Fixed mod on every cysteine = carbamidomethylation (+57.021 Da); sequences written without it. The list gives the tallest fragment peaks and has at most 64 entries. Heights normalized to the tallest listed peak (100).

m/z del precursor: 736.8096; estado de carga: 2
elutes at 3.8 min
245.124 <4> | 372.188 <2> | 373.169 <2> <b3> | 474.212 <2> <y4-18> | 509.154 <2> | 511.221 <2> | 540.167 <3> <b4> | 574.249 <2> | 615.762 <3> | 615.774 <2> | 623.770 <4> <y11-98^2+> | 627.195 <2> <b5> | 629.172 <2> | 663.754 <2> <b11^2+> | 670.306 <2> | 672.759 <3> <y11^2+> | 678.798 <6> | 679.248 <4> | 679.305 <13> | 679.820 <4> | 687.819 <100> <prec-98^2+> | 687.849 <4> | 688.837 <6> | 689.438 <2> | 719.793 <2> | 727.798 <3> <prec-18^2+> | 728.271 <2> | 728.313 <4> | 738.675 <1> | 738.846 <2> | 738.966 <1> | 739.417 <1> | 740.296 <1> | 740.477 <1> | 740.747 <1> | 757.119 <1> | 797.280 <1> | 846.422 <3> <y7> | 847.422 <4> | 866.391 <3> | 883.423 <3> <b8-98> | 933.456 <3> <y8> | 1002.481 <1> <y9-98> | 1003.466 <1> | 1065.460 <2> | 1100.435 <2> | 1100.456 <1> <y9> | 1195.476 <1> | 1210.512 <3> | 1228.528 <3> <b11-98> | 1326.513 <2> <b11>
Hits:
1. KEDS(ph)SPKEETDK	very likely
PTMs: phosphorylation on S4 | Elemental formula: C56H94N15O29P | Monoisotopic mass: 1471.6079 Da | Matched intensity: 59% | Backbone bonds with an ion: 5 of 11 | Organism: Homo sapiens | Observed mass: 1471.605 Da | Order not shown by the fragments: E2-D3, P6-D11

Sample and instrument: Taxon: Homo sapiens. Proteolysis: trypsin. Source instrument: autoflex.